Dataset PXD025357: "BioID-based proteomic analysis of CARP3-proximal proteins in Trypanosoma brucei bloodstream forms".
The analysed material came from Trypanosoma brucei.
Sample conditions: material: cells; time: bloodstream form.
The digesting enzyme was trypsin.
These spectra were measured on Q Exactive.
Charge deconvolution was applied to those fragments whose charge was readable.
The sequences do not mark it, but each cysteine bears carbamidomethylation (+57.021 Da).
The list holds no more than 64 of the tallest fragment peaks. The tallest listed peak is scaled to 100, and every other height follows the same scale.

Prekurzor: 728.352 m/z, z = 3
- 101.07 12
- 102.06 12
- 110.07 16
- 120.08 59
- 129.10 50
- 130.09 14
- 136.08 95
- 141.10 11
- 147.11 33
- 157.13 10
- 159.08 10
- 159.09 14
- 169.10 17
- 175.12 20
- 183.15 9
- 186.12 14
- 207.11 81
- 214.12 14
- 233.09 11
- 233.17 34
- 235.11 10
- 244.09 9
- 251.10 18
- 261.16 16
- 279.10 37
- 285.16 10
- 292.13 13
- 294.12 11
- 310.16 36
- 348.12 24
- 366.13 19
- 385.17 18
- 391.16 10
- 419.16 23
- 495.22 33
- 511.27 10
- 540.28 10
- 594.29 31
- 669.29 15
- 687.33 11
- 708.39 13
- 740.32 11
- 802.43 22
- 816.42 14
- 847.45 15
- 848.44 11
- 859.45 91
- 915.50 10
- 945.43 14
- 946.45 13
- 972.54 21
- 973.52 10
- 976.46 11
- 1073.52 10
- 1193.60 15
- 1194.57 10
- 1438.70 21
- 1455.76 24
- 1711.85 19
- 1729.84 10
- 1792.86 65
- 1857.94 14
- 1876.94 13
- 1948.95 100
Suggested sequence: SFGVK[+226.0776]TTYKEEFYTTR
Match probability: 85%
Lower-ranked matches: none of these, probability 15%
Bonds covered: 8 of 15; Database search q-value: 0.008; From protein: PAB1-binding protein 1 (PBP1, Q57UZ7); Location: 146-161; Organism: Trypanosoma brucei; Neutral mass: 2182.034 Da; Residues whose order the peaks leave open: S1-F2, T6-Y8, E10-F12, Y13-T15
Peak identities:
- 101.07 12 unknown
- 102.06 12 imm(E)
- 110.07 16 unknown
- 120.08 59 imm(F)
- 129.10 50 unknown
- 130.09 14 unknown
- 136.08 95 imm(Y)
- 141.10 11 unknown
- 147.11 33 unknown
- 157.13 10 unknown
- 159.08 10 unknown
- 159.09 14 unknown
- 169.10 17 unknown
- 175.12 20 y1
- 183.15 9 unknown
- 186.12 14 unknown
- 207.11 81 a2
- 214.12 14 unknown
- 233.09 11 unknown
- 233.17 34 unknown
- 235.11 10 b2
- 244.09 9 unknown
- 251.10 18 unknown
- 261.16 16 unknown
- 279.10 37 unknown
- 285.16 10 unknown
- 292.13 13 b3
- 294.12 11 unknown
- 310.16 36 unknown
- 348.12 24 unknown
- 366.13 19 unknown
- 385.17 18 unknown
- 391.16 10 unknown
- 419.16 23 unknown
- 495.22 33 unknown
- 511.27 10 int(GVK[+226.0776])
- 540.28 10 y4
- 594.29 31 unknown
- 669.29 15 unknown
- 687.33 11 unknown
- 708.39 13 unknown
- 740.32 11 unknown
- 802.43 22 unknown
- 816.42 14 unknown
- 847.45 15 unknown
- 848.44 11 unknown
- 859.45 91 unknown
- 915.50 10 unknown
- 945.43 14 y7
- 946.45 13 y13++
- 972.54 21 unknown
- 973.52 10 unknown
- 976.46 11 unknown
- 1073.52 10 y8
- 1193.60 15 unknown
- 1194.57 10 unknown
- 1438.70 21 y11
- 1455.76 24 unknown
- 1711.85 19 unknown
- 1729.84 10 unknown
- 1792.86 65 y12
- 1857.94 14 unknown
- 1876.94 13 unknown
- 1948.95 100 y14